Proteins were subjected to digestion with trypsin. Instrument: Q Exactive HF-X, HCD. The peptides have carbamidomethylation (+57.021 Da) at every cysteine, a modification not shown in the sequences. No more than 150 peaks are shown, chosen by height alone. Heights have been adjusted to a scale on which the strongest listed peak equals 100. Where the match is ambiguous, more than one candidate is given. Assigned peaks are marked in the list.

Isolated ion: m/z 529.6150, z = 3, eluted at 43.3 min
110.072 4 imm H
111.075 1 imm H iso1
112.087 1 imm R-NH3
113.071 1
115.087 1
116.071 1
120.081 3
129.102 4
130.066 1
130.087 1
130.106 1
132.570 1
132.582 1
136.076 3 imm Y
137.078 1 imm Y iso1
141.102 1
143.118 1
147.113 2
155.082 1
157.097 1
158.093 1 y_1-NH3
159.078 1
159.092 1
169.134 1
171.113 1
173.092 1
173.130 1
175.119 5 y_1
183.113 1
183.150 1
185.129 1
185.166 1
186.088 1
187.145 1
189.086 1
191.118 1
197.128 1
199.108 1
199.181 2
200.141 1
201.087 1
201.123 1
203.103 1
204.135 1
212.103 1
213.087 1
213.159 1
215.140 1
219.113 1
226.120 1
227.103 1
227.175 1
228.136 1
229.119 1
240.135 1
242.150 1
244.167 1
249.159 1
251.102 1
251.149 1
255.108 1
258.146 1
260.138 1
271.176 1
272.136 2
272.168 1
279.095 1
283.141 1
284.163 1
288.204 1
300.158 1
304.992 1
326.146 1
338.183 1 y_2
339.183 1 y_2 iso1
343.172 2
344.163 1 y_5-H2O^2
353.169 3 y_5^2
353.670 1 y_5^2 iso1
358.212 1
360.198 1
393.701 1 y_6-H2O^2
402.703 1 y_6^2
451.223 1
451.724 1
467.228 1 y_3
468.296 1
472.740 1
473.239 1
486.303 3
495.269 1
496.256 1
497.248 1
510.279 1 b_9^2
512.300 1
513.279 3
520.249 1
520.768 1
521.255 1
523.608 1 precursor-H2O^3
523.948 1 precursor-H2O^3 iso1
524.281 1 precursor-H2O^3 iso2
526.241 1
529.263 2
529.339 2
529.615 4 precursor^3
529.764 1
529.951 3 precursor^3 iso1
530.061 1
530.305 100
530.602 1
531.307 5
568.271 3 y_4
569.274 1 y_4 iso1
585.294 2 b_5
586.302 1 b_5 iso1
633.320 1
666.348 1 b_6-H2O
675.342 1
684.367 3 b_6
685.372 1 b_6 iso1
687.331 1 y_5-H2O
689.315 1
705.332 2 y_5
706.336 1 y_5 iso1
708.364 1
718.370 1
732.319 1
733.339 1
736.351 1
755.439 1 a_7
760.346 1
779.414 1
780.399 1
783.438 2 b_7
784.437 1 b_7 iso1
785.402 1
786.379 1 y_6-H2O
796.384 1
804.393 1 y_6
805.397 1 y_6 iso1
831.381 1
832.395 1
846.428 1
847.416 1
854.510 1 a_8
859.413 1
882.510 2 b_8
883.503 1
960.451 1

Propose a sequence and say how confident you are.
1. GRIEEVVVHTEYR, 95%

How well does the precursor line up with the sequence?
The error is +1.2 ppm relative to the theoretical m/z of 529.6144.

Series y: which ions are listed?
y1, y2, y3, y4, y5 and y6.

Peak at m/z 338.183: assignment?
m/z 338.183 represents y_2, namely the last 2 residues (YR), charge 1+.